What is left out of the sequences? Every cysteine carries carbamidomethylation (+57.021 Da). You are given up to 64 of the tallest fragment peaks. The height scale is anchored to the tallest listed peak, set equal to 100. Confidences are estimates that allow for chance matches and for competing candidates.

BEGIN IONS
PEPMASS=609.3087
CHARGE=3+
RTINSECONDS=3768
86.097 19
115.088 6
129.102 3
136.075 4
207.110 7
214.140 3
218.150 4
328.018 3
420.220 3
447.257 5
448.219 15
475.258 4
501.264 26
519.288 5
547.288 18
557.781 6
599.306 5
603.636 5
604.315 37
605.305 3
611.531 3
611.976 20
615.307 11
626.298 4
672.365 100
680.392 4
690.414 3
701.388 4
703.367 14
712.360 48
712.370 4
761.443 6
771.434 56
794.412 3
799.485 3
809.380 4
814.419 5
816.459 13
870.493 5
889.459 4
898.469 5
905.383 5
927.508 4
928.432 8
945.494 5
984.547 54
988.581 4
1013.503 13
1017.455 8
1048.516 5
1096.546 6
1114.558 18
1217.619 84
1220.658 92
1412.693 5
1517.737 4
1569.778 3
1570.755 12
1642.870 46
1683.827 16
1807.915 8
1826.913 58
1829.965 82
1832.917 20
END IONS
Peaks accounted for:
m/z 86.097: imm. L/I
m/z 115.088: a2
m/z 129.102: y1-H2O
m/z 218.150: y2
m/z 501.264: y5
m/z 557.781: b11++
m/z 603.636: precursor-NH3+++
m/z 615.307: y6
m/z 712.360: y7
m/z 898.469: b9
m/z 928.432: y9
m/z 1013.503: b10
m/z 1096.546: b11-H2O
m/z 1114.558: b11
m/z 1570.755: y15
m/z 1683.827: y16
ID: AAISFHGTLDTPNPADAK
Confidence: probable, 90%
Other possibilities: none found
Modifications: none; Calculated mass: 1824.9006 Da; Share of listed intensity explained: 19%; Cleavages seen: 8 of 17; Order taken from the database: S4-L9, P14-D16, A17-K18

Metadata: Material from Pseudomonas fluorescens was analysed. Recorded for this sample: material: cells; medium: BHI broth; time: 24 h growth; extract: whole-cell lysate, tryptic digest. Protease: trypsin. Which instrument? TripleTOF 6600.